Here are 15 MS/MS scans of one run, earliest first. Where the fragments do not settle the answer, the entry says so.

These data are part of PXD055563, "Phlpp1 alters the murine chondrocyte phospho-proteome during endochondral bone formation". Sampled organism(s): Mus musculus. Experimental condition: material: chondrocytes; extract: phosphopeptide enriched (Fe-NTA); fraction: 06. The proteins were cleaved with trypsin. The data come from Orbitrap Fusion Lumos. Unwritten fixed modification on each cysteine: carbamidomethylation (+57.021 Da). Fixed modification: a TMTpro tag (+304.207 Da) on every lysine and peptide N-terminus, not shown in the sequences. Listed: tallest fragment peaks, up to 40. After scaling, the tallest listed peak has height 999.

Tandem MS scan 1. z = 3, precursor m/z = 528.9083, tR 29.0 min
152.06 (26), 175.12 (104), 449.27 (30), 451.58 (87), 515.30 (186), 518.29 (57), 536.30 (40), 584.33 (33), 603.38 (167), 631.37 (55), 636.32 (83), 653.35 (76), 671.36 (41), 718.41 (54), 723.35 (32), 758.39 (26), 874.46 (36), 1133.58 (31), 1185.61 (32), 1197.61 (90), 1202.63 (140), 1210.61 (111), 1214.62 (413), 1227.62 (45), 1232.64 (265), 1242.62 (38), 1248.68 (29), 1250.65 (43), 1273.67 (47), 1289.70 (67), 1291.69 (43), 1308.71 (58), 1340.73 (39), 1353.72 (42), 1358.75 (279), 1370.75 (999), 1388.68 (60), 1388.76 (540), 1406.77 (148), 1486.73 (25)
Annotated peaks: 175.12 = y1; 515.30 = y4; 449.27 = b2; 536.30 = b3; 584.33 = y5-H3PO4; 671.36 = y6-H3PO4; 518.29 = b3-H2O; 631.37 = b4-H2O; 718.41 = b5-H3PO4
Call: SGSIS(+79.97)SS(+79.97)PSRR
P(correct): 45%
Alternatives: SGS(+79.97)ISSS(+79.97)PSRR (30%)
Too few site-determining ions to place the modification firmly.

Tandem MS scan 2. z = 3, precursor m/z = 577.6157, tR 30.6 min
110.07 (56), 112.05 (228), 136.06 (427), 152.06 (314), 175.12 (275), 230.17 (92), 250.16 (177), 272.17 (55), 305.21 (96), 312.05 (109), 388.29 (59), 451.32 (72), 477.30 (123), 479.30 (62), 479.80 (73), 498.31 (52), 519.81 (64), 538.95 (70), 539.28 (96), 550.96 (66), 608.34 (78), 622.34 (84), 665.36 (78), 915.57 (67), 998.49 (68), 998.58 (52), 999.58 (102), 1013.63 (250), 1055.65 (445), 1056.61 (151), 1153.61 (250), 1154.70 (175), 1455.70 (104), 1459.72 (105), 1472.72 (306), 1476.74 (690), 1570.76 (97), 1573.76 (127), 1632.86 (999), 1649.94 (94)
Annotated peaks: 175.12 = y1; 250.16 = y4²⁺; 477.30 = b2; 608.34 = b3; 665.36 = b4; 305.21 = whole tag
Call: TAMGSNQAS(+79.97)PARR
P(correct): 80%
Alternatives: TAMGS(+79.97)NQASPARR (10%)
Too few site-determining ions to place the modification firmly.
Protein: Protein Niban 1 (Niban1, Q3UW53)

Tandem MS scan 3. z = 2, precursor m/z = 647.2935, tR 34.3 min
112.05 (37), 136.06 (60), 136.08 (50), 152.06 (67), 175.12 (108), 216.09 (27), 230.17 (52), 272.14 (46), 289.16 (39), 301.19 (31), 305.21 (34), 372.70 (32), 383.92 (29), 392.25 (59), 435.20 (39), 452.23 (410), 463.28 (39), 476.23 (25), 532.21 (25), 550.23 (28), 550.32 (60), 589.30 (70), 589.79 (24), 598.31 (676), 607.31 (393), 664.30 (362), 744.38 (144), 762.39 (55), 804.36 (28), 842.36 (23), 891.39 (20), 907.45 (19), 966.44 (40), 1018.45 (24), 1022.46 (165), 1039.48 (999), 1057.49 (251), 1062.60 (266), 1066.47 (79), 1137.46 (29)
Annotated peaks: 175.12 = y1; 289.16 = y2; 452.23 = y3; 664.30 = y5; 392.25 = b1; 463.28 = b2; 842.36 = b5; 272.14 = y2-NH3; 435.20 = y3-NH3; 550.23 = y4-NH3; 804.36 = y7-H3PO4; 744.38 = b5-H3PO4; 907.45 = b6-H3PO4; 598.31 = precursor-H3PO4²⁺; 136.08 = Imm-Y; 305.21 = whole tag
Call: SAS(+79.97)PDYNR
P(correct): 99%
Formula: C45[13C]7H82N13[15N]2O21P
Protein: E3 ubiquitin-protein ligase TRIP12 (Trip12, G5E870)

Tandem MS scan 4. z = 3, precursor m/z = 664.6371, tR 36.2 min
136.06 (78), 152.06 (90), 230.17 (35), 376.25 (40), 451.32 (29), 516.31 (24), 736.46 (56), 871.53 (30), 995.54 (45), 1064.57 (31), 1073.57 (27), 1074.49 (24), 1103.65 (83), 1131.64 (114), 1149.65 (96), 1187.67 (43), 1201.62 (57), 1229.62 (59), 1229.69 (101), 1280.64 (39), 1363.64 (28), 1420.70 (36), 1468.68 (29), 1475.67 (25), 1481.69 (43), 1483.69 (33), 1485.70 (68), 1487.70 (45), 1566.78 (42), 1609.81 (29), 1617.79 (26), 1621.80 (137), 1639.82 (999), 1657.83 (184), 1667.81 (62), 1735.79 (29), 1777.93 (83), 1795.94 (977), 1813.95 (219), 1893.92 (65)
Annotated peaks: 451.32 = y1; 736.46 = y3; 995.54 = y6; 376.25 = b1; 1064.57 = y7-H3PO4; 1280.64 = y9-H3PO4; 516.31 = b3-H3PO4
Call: AAS(+79.97)SES(+79.97)SGDREK
P(correct): 65%
Alternatives: AAS(+79.97)S(+79.97)ESSGDREK (20%)
Too few site-determining ions to place the modification firmly.
Protein: Splicing factor 3B subunit 2 (Sf3b2, Q3UJB0)

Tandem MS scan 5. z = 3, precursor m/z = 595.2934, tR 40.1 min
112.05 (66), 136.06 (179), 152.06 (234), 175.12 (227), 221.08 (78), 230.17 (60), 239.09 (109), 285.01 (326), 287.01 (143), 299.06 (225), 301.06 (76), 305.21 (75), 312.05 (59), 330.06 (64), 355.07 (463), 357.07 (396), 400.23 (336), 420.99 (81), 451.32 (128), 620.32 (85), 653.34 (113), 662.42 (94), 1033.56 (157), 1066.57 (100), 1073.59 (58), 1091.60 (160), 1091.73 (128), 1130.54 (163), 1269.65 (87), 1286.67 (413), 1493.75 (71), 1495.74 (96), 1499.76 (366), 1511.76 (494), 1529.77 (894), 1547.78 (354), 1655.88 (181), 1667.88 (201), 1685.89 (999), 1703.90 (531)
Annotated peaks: 175.12 = y1; 400.23 = y3; 620.32 = b3; 1033.56 = b7; 653.34 = y6-H3PO4; 1066.57 = y10-H3PO4; 1286.67 = b10-H3PO4; 1511.76 = b12-H3PO4; 305.21 = whole tag
Call: EGEGSLRPSS(+79.97)PQR
P(correct): 65%
Alternatives: EGEGSLRPS(+79.97)SPQR (20%)
Too few site-determining ions to place the modification firmly.
Protein: Probable ATP-dependent RNA helicase DDX59 (Ddx59, Q9DBN9)

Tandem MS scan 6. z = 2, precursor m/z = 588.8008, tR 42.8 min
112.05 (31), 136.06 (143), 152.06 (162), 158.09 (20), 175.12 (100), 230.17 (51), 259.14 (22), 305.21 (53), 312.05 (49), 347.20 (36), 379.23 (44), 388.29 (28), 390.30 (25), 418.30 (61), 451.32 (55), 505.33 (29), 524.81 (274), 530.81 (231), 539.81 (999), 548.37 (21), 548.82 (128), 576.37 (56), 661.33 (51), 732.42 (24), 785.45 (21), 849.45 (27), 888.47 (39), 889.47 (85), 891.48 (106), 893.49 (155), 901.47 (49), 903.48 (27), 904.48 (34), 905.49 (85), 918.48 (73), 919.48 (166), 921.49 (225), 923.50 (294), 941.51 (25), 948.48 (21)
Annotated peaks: 175.12 = y1; 347.20 = y3; 418.30 = b1; 505.33 = b2; 576.37 = b3; 158.09 = y1-NH3; 259.14 = y2-NH3; 661.33 = y7-H3PO4; 732.42 = b5-H3PO4; 390.30 = a1; 548.37 = a3; 539.81 = precursor-H3PO4²⁺; 305.21 = whole tag
Call: ISASS(+79.97)ATR
P(correct): 55%
Alternatives: ISAS(+79.97)SATR (45%)
Too few site-determining ions to place the modification firmly.
Protein: Paxillin (Pxn, Q8VI36)

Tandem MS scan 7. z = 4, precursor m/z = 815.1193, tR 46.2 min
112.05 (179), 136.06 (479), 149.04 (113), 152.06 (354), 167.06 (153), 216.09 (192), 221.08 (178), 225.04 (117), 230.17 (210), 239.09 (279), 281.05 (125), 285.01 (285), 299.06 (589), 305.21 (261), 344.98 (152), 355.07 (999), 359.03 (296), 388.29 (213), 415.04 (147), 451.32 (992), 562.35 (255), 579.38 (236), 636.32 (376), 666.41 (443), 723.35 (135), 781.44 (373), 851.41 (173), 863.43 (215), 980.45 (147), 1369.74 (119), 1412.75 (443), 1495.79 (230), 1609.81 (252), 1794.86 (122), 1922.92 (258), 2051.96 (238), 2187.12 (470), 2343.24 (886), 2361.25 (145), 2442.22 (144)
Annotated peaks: 451.32 = y1; 579.38 = y2; 666.41 = y3; 781.44 = y4; 636.32 = b3; 723.35 = b4; 851.41 = b5; 980.45 = b6; 1412.75 = b7; 562.35 = y2-NH3; 1495.79 = b8-H3PO4; 863.43 = b10-H3PO4²⁺; 305.21 = whole tag
Call: TDDSQEKT(+79.97)DDS(+79.97)QETQDSQK
P(correct): 50%
Alternatives: TDDSQEKT(+79.97)DDSQET(+79.97)QDSQK (40%); TDDSQEKTDDS(+79.97)QET(+79.97)QDSQK (10%)
Too few site-determining ions to place the modification firmly.
Protein: DNA replication licensing factor MCM3 (Mcm3, P25206)

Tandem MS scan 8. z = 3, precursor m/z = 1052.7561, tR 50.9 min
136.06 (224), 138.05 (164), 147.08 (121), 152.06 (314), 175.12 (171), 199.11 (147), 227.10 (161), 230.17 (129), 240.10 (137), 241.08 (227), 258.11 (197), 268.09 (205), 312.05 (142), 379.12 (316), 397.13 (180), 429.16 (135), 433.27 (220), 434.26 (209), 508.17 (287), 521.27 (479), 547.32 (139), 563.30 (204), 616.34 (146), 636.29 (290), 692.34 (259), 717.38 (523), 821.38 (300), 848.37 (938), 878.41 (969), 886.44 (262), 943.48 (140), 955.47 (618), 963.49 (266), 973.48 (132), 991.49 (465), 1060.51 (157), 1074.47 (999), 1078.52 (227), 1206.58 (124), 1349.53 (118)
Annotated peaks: 175.12 = y1; 521.27 = y5; 636.29 = y6; 848.37 = y8; 1074.47 = y10; 1349.53 = y12; 433.27 = b1; 547.32 = b2; 616.34 = b3-H3PO4; 717.38 = b4-H3PO4; 943.48 = b6-H3PO4; 429.16 = internal PESD; 508.17 = internal DYDN
Call: QNS(+79.97)TPESDYDNTACDPEPDDTGSTR
P(correct): 55%
Alternatives: QNST(+79.97)PESDYDNTACDPEPDDTGSTR (35%)
Too few site-determining ions to place the modification firmly.
Protein: ARF GTPase-activating protein GIT2 (Git2, Q9JLQ2)

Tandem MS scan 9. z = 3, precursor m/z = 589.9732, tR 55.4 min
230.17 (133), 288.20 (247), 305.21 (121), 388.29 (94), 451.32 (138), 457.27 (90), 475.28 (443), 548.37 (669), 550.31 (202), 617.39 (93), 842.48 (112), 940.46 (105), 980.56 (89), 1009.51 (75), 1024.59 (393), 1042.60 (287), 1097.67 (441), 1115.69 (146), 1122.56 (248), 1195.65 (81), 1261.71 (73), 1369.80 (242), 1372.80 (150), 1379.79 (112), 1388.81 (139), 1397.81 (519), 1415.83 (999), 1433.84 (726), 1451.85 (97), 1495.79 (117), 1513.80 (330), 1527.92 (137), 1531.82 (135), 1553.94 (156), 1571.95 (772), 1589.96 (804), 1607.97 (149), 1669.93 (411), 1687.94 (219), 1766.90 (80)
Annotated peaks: 451.32 = y1; 548.37 = y2; 1195.65 = y7; 940.46 = b5; 617.39 = y3-H3PO4; 1097.67 = y7-H3PO4; 475.28 = b2-H3PO4; 842.48 = b5-H3PO4; 1122.56 = b7-H3PO4; 305.21 = whole tag
Call: TS(+79.97)PNRLS(+79.97)PK
P(correct): 95%
Formula: C58[13C]14H126N16[15N]4O26P2
Protein: Zinc phosphodiesterase ELAC protein 2 (Elac2, Q80Y81)

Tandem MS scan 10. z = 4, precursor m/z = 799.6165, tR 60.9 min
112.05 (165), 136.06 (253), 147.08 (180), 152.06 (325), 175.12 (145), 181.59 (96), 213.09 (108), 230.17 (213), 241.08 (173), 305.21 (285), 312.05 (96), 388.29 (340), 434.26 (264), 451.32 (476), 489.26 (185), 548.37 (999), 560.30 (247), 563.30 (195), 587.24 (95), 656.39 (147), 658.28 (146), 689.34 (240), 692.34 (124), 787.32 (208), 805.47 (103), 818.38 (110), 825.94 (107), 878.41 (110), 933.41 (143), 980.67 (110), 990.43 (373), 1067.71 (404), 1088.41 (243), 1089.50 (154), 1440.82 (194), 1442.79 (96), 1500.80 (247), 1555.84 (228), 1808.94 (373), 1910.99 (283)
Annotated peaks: 451.32 = y1; 548.37 = y2; 980.67 = y3; 1067.71 = y4; 656.39 = y6²⁺; 1440.82 = y7; 1555.84 = y8; 587.24 = b2; 658.28 = b3; 787.32 = b4; 1088.41 = b7; 1910.99 = y12-H3PO4; 489.26 = b2-H3PO4; 560.30 = b3-H3PO4; 689.34 = b4-H3PO4; 818.38 = b5-H3PO4; 933.41 = b6-H3PO4; 990.43 = b7-H3PO4; 1089.50 = b8-H3PO4; 305.21 = whole tag
Call: S(+79.97)DAEEDGVTGS(+79.97)QDEEDSKPK
P(correct): 70%
Alternatives: S(+79.97)DAEEDGVT(+79.97)GSQDEEDSKPK (30%)
Too few site-determining ions to place the modification firmly.
Protein: Calnexin (Canx, P35564)

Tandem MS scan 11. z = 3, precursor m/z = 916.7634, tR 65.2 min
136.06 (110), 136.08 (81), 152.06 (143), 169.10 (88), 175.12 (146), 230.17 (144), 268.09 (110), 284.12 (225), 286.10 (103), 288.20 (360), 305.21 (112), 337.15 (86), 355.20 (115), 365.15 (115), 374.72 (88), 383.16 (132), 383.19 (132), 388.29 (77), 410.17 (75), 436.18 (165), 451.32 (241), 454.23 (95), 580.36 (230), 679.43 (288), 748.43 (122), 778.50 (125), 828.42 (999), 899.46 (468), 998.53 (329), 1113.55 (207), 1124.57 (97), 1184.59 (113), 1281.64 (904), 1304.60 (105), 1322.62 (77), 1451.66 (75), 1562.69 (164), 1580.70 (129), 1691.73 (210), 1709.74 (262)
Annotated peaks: 451.32 = y1; 580.36 = y2; 679.43 = y3; 778.50 = y4; 748.43 = b4; 374.72 = b4²⁺; 1322.62 = b10-H3PO4; 1451.66 = b11-H3PO4; 1580.70 = b12-H3PO4; 1709.74 = b13-H3PO4; 136.08 = Imm-Y; 305.21 = whole tag
Call: RTADSSS(+79.97)SEDEEEYVVEK
P(correct): 30%
Alternatives: RTADSSSS(+79.97)EDEEEYVVEK (25%); RTADSS(+79.97)SSEDEEEYVVEK (25%); RTADS(+79.97)SSSEDEEEYVVEK (15%)
Too few site-determining ions to place the modification firmly.
Protein: Chromobox protein homolog 5 (Cbx5, Q61686)

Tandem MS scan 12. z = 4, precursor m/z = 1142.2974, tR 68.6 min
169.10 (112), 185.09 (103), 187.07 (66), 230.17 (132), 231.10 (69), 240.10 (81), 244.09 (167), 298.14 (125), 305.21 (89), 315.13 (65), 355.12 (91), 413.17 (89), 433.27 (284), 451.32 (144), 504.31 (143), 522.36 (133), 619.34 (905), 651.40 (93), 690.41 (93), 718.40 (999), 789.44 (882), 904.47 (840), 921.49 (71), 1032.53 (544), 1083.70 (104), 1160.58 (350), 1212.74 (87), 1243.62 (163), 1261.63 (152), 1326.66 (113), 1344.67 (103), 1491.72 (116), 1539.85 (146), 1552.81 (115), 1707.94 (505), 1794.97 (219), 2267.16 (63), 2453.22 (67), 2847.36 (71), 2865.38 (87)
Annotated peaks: 451.32 = y1; 522.36 = y2; 651.40 = y3; 1083.70 = y4; 1212.74 = y5; 433.27 = b1; 504.31 = b2; 619.34 = b3; 718.40 = b4; 789.44 = b5; 904.47 = b6; 1032.53 = b7; 1160.58 = b8; 1261.63 = b9; 1491.72 = b11; 1539.85 = y8-H3PO4; 1707.94 = y10-H3PO4; 1794.97 = y11-H3PO4; 2267.16 = y15-H3PO4; 2453.22 = y17-H3PO4; 1243.62 = b9-H2O; 1344.67 = b10-H2O; 690.41 = a4; 169.10 = internal PA; 185.09 = internal SP; 187.07 = internal AD; 231.10 = internal TE; 244.09 = internal DQ; 298.14 = internal PAE; 315.13 = internal ADQ; 305.21 = whole tag
Call: QADVADQQTTELPAENGETENQSPAS(+79.97)EEEKEAK
P(correct): 95%
Formula: C168[13C]21H305N44[15N]6O77P
Protein: Non-histone chromosomal protein HMG-14 (Hmgn1, P18608)

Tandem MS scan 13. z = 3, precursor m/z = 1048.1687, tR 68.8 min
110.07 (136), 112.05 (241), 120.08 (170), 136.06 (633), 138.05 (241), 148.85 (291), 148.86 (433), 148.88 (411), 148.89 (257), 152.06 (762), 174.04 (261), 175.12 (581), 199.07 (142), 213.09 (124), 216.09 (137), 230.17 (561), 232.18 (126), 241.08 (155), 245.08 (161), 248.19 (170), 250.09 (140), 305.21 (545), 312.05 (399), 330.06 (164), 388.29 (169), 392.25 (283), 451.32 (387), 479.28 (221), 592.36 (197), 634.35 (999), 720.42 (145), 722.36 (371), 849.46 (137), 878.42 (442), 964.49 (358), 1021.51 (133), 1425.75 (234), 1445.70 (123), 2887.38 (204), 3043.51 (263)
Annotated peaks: 175.12 = y1; 634.35 = y6; 878.42 = y8; 1425.75 = y10; 392.25 = b1; 479.28 = b2; 592.36 = b3; 720.42 = b4; 849.46 = b5; 964.49 = b6; 1021.51 = b7; 305.21 = whole tag
Call: SSIQEDGVS(+79.97)EVSDKDEDSLASTR
P(correct): 65%
Alternatives: SSIQEDGVSEVS(+79.97)DKDEDSLASTR (35%)
Too few site-determining ions to place the modification firmly.
Protein: tRNA methyltransferase 10 homolog C (Trmt10c, Q3UFY8)

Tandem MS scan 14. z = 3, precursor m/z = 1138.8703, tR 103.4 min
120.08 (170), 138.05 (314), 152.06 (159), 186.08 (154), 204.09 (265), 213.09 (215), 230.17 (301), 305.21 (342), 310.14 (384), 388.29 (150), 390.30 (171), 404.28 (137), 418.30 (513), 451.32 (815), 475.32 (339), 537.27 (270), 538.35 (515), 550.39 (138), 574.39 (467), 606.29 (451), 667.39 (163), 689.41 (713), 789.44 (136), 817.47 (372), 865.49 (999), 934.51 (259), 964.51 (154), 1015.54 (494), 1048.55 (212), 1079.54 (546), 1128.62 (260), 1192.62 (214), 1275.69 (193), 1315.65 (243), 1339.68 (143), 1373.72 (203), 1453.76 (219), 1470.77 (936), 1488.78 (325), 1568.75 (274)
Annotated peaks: 451.32 = y1; 538.35 = y2; 667.39 = y3; 865.49 = y5; 1568.75 = y11; 418.30 = b1; 475.32 = b2; 574.39 = b3; 689.41 = b4; 817.47 = b5; 964.51 = b6; 1079.54 = b7; 1192.62 = b8; 1339.68 = b9; 934.51 = y6-H3PO4; 1048.55 = y7-H3PO4; 1373.72 = y10-H3PO4; 1470.77 = y11-H3PO4; 1015.54 = b7-CH4SO; 1128.62 = b8-CH4SO; 1275.69 = b9-CH4SO; 390.30 = a1; 213.09 = internal PD; 310.14 = internal PPD; 537.27 = internal PPDLN; 120.08 = Imm-F; 305.21 = whole tag
Call: LGVDQM(+15.99)DLFGDM(+15.99)STPPDLNS(+79.97)PTESK
P(correct): 99%
Formula: C130[13C]14H231N30[15N]4O54PS2
Protein: Disabled homolog 2 (Dab2, P98078)

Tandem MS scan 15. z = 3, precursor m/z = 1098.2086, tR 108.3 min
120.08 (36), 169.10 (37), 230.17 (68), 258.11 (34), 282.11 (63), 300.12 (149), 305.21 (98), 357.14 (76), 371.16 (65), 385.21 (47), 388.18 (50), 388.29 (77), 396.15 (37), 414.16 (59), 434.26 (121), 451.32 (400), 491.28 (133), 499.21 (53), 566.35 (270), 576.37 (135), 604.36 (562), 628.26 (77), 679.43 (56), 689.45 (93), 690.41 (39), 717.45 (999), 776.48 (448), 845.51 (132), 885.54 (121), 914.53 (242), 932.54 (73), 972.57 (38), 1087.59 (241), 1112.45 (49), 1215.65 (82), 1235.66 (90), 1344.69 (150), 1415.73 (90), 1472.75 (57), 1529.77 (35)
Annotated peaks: 451.32 = y1; 566.35 = y2; 679.43 = y3; 776.48 = y4; 434.26 = b1; 491.28 = b2; 604.36 = b3; 717.45 = b4; 885.54 = b6; 972.57 = b7; 1087.59 = b8; 1215.65 = b9; 1344.69 = b10; 1415.73 = b11; 1472.75 = b12; 1529.77 = b13; 845.51 = y5-H3PO4; 932.54 = y6-H3PO4; 576.37 = a3; 689.45 = a4; 169.10 = internal PA; 258.11 = internal QE; 282.11 = internal PSD-H2O; 300.12 = internal PSD; 357.14 = internal GPSD; 371.16 = internal PASD; 499.21 = internal PASDQ; 628.26 = internal PASDQE; 120.08 = Imm-F; 305.21 = whole tag
Call: EGLLPASDQEAGGPSDIFSSSS(+79.97)PLDK
P(correct): 95%
Formula: C127[13C]14H225N30[15N]4O53P
Protein: WASH complex subunit 2 (Washc2, Q6PGL7)